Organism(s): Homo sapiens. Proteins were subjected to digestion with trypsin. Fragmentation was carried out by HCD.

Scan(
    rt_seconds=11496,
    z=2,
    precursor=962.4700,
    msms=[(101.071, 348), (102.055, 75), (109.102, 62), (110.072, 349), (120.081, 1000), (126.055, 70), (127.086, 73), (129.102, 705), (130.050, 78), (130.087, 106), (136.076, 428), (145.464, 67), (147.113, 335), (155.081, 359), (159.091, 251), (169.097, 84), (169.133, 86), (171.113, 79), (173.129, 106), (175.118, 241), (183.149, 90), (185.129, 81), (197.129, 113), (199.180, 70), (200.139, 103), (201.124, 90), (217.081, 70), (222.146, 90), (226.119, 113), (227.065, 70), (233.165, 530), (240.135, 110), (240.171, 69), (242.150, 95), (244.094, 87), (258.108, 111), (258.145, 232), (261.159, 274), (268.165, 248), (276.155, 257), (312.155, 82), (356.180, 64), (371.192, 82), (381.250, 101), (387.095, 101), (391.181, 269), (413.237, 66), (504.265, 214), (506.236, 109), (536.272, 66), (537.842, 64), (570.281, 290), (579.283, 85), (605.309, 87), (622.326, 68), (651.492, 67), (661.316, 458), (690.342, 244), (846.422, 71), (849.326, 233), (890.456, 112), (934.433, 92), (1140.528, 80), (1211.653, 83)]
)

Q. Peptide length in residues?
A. Its length is 15 residues.

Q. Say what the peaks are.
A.
147.113 y1
276.155 y2
391.181 y3
504.265 y4
690.342 y5
890.456 y7
261.159 b2
129.102 y1-H2O
130.087 y1-NH3
258.145 y2-H2O
233.165 a2
371.192 int QEL
101.071 imm(Q)
102.055 imm(E)
120.081 imm(F)
159.091 imm(W)

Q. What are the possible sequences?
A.
- FLQDC(cam)QELSLWIN(deam)EK (90%)

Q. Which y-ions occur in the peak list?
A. y1, y2, y3, y4, y5 and y7.

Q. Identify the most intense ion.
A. The ion at m/z 120.081 is imm(F), corresponding to the immonium ion of phenylalanine.

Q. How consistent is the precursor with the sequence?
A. The calculated value is m/z 962.4615, and the resulting error is +8.8 ppm.

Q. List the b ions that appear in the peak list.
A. b2.